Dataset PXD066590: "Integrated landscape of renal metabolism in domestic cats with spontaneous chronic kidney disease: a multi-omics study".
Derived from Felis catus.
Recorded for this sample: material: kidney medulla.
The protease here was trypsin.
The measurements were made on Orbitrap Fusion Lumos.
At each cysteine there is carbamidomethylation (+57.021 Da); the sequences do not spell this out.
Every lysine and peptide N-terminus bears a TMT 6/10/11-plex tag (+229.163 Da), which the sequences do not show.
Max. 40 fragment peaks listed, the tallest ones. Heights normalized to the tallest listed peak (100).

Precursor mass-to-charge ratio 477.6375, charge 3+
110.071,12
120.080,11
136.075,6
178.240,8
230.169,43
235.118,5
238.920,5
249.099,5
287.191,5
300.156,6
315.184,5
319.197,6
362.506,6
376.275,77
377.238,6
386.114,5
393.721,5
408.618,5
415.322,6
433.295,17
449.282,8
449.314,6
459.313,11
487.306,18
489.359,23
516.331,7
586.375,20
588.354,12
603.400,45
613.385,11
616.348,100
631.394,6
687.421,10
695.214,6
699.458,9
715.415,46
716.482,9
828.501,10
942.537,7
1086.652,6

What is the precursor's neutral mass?
First m/z − 1.00728, then × 3: 1429.891 Da.

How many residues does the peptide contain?
Residues: 9.

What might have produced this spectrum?
GSLEVLNLK
Probability correct: 99%
Lower-ranked matches: none in contention

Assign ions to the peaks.
230.169 [whole tag]; 287.191 [b1]; 376.275 [y1]; 459.313 [a3]; 487.306 [b3]; 489.359 [y2]; 586.375 [y3-NH3]; 588.354 [a4]; 603.400 [y3]; 616.348 [b4]; 687.421 [a5]; 699.458 [y4-NH3]; 715.415 [b5]; 716.482 [y4]; 828.501 [b6]; 942.537 [b7]

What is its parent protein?
Ribosome maturation protein SBDS (SBDS, A0ABI7XM75), residues 232 to 240.

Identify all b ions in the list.
b1, b3, b4, b5, b6 and b7.

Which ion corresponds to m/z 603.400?
For m/z 603.400, the assignment is y3: the last 3 residues (NLK), charge 1+.